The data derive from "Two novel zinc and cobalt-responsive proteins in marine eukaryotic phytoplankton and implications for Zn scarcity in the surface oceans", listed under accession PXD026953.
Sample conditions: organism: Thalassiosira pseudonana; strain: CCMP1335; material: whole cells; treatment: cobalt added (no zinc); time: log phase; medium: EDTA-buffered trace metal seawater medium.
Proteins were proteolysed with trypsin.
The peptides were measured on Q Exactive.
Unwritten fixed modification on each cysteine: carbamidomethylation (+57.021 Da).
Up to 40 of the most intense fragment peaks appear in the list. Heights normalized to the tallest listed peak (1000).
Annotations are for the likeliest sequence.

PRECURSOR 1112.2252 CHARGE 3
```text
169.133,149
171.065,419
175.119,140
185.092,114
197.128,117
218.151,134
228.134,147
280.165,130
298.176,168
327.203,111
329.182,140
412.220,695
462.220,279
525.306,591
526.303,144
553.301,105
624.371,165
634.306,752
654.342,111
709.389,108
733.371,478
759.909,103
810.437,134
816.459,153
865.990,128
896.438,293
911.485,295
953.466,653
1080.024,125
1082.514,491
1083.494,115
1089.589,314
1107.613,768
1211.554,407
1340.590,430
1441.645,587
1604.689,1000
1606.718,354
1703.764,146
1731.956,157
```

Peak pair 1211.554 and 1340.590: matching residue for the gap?
Observed 129.036, residue mass 129.043, matched to glutamate (E).

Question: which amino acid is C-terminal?
Lysine, symbol K.

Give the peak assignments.
y14 1604.689; b11 1107.613; y6 634.306; b4 412.220; y9 953.466; internal PSLNL 525.306; y13 1441.645; y10 1082.514; y7 733.371; y12 1340.590; y11 1211.554; b11-H2O 1089.589; b9 911.485; y8 896.438; y4 462.220; internal VTP 298.176; internal PSLNLV 624.371; b16^2 816.459; internal PV-CO 169.133; internal LN 228.134; y15 1703.764; y3-H2O 329.182; y2 218.151; b8 810.437; internal VTP-H2O 280.165; b17^2 865.990; internal PV 197.128; internal PS 185.092; internal NLV 327.203; b6 654.342; b15^2 759.909

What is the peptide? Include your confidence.
- EKGPELGVTPVPSLNLVYTEEEGYVTADEAK (prob. 99%)